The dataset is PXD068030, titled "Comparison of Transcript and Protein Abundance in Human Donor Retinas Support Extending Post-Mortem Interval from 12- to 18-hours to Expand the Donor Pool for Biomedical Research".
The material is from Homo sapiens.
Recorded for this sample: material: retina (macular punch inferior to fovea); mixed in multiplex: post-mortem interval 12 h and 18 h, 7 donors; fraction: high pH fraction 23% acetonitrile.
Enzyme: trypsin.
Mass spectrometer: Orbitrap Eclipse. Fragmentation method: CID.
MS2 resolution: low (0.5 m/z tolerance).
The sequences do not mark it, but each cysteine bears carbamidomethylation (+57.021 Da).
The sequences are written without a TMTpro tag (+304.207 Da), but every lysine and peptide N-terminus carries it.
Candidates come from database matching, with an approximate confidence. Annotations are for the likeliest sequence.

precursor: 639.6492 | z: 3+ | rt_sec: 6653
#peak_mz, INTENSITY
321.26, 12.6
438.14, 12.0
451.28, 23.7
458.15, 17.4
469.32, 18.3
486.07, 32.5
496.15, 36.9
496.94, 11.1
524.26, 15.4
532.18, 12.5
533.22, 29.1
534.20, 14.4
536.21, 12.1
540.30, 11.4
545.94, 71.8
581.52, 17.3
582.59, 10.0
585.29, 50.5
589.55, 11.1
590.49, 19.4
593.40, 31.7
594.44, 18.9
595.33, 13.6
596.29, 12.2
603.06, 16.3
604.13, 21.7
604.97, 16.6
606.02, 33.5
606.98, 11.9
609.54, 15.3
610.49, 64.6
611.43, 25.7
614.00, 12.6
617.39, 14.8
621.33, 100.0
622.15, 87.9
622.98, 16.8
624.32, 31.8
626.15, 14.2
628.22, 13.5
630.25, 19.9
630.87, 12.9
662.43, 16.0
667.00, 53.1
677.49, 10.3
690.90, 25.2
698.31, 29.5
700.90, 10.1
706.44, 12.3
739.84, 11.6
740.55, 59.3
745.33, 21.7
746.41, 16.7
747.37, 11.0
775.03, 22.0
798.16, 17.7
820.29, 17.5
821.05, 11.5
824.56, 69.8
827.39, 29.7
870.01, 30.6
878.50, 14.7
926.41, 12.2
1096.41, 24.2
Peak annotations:
| m/z | ion |
|---|---|
| 438.14 | y3 |
| 585.29 | y4 |
| 698.31 | y5 |
| 827.39 | y6 |
| 926.41 | y7 |
| 878.50 | b5 |
| 496.15 | b6^2 |
| 545.94 | b7^2 |
| 610.49 | b8^2 |
| 667.00 | b9^2 |
| 740.55 | b10^2 |
| 870.01 | b12^2 |
Sequence: VTEEDIVELFCVC
Est. probability: 90%
Modifications: only the fixed ones; Theoretical neutral mass: 1915.9232 Da; Precursor error: +1.3 ppm; Share of listed intensity explained: 30%; Neutral mass: 1915.926 Da; Peptide ends: one end was not made by the enzyme; Order not fixed by the main ion series: V1-D5, C11-V12